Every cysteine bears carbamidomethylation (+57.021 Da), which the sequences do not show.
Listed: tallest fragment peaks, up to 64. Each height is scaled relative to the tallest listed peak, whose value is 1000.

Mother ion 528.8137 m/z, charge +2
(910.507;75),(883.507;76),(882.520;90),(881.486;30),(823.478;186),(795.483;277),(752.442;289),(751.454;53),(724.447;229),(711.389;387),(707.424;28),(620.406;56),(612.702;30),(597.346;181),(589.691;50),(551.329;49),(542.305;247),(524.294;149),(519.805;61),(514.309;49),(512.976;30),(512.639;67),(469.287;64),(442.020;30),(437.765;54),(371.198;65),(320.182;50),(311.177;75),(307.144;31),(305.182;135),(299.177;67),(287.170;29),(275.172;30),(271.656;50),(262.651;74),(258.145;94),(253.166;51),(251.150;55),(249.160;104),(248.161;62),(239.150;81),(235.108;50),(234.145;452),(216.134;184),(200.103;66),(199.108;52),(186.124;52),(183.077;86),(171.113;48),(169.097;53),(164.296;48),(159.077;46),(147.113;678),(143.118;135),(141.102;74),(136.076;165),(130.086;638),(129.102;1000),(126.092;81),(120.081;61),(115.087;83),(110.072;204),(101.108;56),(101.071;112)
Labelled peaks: 101.071 = immonium Q, 101.108 = immonium K, 129.102 = y1-H2O, 130.086 = y1-NH3, 147.113 = y1, 159.077 = int GT, 171.113 = int TP-CO, 199.108 = int TP, 216.134 = y2-H2O, 234.145 = y2, 239.150 = b2-NH3, 249.160 = y5-H2O++, 262.651 = b5-H2O++, 271.656 = b5++, 287.170 = y3-H2O, 305.182 = y3, 311.177 = b6-H2O++, 320.182 = b6++, 514.309 = a5, 519.805 = p-H2O++, 524.294 = b5-H2O, 542.305 = b5, 724.447 = a7, 752.442 = b7, 795.483 = a8, 823.478 = b8, 882.520 = a9, 910.507 = b9
Hits:
* RVQGTPLASK - secure, 98%
Mods: none
Molecular formula: C45H81N15O14
Calculated mass: 1055.6087 Da
Matched intensity: 66%
Cleavages seen: 5 of 9
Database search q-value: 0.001
Species: Mus musculus

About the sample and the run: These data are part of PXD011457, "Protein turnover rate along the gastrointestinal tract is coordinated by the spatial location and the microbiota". Origin (species): Mus musculus. Recorded for this sample: fraction: SAX fraction pH 11. The enzyme used for digestion was trypsin. Fragmentation method: HCD.